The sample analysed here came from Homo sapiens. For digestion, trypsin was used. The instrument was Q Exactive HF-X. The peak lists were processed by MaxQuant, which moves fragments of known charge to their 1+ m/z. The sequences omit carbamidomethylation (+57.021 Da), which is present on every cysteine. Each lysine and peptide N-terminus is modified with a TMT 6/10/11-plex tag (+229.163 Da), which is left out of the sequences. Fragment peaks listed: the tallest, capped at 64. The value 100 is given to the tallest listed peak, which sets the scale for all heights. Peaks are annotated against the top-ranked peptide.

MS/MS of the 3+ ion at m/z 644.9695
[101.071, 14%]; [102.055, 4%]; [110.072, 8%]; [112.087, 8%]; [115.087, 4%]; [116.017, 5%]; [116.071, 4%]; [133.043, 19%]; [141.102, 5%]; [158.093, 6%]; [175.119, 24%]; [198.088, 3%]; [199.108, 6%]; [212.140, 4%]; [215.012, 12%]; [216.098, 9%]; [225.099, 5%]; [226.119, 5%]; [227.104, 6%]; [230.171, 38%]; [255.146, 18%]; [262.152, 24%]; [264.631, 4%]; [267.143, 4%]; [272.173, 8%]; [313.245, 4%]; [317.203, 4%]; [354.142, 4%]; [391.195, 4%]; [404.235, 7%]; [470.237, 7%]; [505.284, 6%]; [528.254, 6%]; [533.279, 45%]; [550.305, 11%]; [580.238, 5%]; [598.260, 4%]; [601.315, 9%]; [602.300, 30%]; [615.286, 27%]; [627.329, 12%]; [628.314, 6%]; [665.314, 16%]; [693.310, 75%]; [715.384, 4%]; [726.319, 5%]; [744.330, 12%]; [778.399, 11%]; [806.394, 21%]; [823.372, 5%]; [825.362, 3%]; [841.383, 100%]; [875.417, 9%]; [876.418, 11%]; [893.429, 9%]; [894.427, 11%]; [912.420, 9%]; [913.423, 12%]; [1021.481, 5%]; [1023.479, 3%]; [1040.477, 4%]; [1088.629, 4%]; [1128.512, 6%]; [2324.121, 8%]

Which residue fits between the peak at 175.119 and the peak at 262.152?
The residue mass of serine (S) is 87.032, which matches the gap of 87.033.

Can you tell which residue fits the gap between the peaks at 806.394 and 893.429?
The residue mass of serine (S) is 87.032, which matches the gap of 87.035.

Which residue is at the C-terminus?
Arginine, i.e. R.

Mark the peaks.
imm Q 101.071 | imm E 102.055 | imm H 110.072 | imm R-NH3 112.087 | imm C(cam) 133.043 | y1-NH3 158.093 | y1 175.119 | internal SQ-H2O 198.088 | internal PE-CO 199.108 | internal SQ 216.098 | internal SH 225.099 | internal PE 227.104 | whole tag 230.171 | y2 262.152 | y4++ 264.631 | b1 317.203 | internal ESH 354.142 | y3 391.195 | b2 404.235 | a3 505.284 | y4 528.254 | b3 533.279 | internal PESHE 580.238 | y5-NH3 598.260 | y5 615.286 | a4 665.314 | b4 693.310 | y6-H2O 726.319 | y6 744.330 | a5 778.399 | b5 806.394 | y7-H2O 823.372 | y7 841.383 | b6-H2O 875.417 | b6 893.429 | y8 912.420 | b7 1021.481 | y9 1040.477

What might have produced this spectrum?
SSECLSQAPESHESR
Probability: 99%